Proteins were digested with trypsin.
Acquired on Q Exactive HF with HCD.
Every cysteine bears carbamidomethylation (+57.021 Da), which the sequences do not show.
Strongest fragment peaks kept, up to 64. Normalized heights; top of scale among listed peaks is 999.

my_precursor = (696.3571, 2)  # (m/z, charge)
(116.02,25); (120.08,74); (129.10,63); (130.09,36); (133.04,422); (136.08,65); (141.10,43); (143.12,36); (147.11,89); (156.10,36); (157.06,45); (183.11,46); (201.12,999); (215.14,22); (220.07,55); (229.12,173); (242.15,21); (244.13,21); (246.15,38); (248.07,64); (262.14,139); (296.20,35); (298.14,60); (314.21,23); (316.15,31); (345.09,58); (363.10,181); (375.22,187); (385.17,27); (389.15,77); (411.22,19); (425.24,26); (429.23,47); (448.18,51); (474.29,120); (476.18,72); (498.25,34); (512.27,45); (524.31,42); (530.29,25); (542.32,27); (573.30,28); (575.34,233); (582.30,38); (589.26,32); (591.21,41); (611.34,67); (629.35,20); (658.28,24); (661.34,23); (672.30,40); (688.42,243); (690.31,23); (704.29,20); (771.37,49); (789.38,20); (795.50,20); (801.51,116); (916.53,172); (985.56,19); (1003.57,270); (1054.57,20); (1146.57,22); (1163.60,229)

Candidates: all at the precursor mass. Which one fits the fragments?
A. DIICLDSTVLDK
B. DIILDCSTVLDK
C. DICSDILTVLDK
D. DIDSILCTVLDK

Choice C, DICSDILTVLDK.

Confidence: near certain, 99%
What each peak is:
ion	m/z
a2	201.12
C(cam) immonium	133.04
y9	1003.57
y6	688.42
y5	575.34
y10	1163.60
y3	375.22
internal CSD	363.10
b2	229.12
y8	916.53
y2	262.14
y4	474.29
y7	801.51
y1	147.11
b3	389.15
b4	476.18
internal CS	248.07
y1-H2O	129.10
internal SDI-H2O	298.14
internal CSD-H2O	345.09
internal CS-CO	220.07
a4	448.18
internal SDIL	429.23
b5	591.21
y10++	582.30
y1-NH3	130.09
internal LTV-H2O	296.20
internal SDI	316.15
y10-H2O++	573.30
internal LTV	314.21
y10-NH3	1146.57
internal LT	215.14
y2-H2O	244.13
b6	704.29
y9-H2O	985.56